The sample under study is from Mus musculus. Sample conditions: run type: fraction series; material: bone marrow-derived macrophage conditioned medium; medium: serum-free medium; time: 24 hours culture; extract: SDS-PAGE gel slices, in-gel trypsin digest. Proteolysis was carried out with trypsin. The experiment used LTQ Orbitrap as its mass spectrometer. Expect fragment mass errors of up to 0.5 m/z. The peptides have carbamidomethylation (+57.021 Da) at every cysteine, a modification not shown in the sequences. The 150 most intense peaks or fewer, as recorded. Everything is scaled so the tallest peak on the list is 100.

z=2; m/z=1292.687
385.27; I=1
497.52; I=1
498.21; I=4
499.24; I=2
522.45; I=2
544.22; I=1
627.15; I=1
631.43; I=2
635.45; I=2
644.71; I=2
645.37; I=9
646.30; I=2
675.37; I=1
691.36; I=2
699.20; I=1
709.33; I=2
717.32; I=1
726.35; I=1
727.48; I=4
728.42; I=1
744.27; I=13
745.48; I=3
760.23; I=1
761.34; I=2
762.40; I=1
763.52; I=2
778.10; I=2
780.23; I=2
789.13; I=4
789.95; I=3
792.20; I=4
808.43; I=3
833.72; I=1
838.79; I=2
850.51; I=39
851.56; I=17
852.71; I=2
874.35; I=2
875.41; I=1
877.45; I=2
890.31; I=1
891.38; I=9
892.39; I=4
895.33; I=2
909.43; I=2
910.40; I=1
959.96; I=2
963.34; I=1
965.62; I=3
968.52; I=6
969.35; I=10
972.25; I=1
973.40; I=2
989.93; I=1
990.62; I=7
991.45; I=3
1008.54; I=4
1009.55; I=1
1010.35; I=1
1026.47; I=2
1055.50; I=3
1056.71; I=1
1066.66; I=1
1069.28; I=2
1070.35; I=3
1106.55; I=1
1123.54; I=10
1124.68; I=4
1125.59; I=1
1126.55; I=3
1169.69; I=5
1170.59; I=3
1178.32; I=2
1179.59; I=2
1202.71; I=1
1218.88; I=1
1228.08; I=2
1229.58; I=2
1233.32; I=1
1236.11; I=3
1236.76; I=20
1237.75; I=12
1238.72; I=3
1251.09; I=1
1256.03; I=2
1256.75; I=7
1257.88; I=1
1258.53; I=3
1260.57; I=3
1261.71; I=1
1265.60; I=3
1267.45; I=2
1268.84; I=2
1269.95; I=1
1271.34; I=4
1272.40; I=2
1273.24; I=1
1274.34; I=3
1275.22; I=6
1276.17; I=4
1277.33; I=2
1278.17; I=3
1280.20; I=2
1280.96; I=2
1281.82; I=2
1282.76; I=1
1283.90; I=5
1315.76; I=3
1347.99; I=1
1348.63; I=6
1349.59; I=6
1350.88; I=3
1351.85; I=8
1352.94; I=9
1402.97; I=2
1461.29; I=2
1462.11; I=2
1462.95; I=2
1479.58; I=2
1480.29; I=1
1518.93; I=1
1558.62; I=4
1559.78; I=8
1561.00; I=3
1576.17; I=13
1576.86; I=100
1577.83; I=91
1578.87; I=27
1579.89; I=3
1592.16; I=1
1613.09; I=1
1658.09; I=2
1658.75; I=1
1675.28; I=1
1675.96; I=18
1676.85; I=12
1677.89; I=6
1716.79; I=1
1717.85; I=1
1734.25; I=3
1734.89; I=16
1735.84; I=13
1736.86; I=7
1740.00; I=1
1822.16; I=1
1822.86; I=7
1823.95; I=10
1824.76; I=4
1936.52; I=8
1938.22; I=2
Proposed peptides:
1) FVSISDLFVPKDLGTDSQIFISR, probability 99%
Mods: none; Chemical formula: C119H186N28O36; Share of listed intensity explained: 58%; Bonds covered: 11 of 22; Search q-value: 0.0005; From protein: Rab GDP dissociation inhibitor beta (Gdi2, Q61598); Position in protein: 380-402; Organism: Mus musculus; Neutral mass: 2583.359 Da; Order taken from the database: F1-V2, S3-D6, P10-K11, G14-T15, S17-I19, F20-R23
Annotation:
522.45 y4
744.27 b7-H2O
789.13 y14(2+)
850.51 y7
851.56 y7 13C
891.38 b8-H2O
892.39 b8-H2O 13C
965.62 y8
968.52 y17(2+)
990.62 b9-H2O
991.45 b9-H2O 13C
1008.54 b9
1009.55 b9 13C
1123.54 y10
1124.68 y10 13C
1169.69 y21(2+)
1236.76 y11
1237.75 y11 13C
1283.90 precursor-H2O(2+)
1348.63 b12
1351.85 y12
1559.78 y14-NH3
1576.86 y14
1577.83 y14 13C
1675.96 y15
1676.85 y15 13C
1734.89 b16
1735.84 b16 13C
1822.86 y16